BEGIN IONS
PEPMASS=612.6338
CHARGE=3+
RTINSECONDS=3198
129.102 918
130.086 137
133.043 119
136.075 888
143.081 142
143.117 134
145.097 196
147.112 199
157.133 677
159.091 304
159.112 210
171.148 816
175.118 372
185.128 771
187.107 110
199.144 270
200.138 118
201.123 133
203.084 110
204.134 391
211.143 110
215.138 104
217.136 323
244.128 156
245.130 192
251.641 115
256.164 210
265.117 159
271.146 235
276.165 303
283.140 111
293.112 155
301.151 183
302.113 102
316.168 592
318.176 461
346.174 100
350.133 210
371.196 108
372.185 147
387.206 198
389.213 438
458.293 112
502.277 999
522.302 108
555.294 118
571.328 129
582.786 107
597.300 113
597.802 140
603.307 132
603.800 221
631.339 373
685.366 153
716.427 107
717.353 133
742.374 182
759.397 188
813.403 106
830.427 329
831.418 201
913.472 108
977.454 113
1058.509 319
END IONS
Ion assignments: 129.102 = y1-H2O | 130.086 = y1-NH3 | 133.043 = imm C(cam) | 147.112 = y1 | 157.133 = a2 | 185.128 = b2 | 187.107 = y2-NH3 | 204.134 = y2 | 256.164 = LAA internal | 301.151 = y3-NH3 | 316.168 = b3 | 318.176 = y3 | 371.196 = y7-H2O 2+ | 372.185 = y4-NH3 | 387.206 = AMLA internal | 389.213 = y4 | 571.328 = b6 | 631.339 = y6 | 742.374 = y7-NH3 | 759.397 = y7 | 813.403 = y8-NH3 | 830.427 = y8 | 913.472 = y9-CH4SO
First choice: LAMLAAAGC[Carbamidomethyl]M[Oxidation]AQELANGK (0.99)
Formula: C75H130N22O25S3
Matched intensity: 44%
Backbone bonds with an ion: 10 of 17
Measured neutral mass: 1834.880 Da
Residues the ladder does not order: L1-A2, L4-A6, A7-M10, E13-L14

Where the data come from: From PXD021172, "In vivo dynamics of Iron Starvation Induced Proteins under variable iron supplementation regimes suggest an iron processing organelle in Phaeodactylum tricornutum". The sample analysed here came from Phaeodactylum tricornutum. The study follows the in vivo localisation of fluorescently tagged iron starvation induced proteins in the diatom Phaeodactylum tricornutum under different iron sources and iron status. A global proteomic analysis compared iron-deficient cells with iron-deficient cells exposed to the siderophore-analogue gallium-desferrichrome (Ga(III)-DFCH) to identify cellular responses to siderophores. Sample conditions: material: cells. Protease used: trypsin. The mass spectrometer was Q Exactive Plus.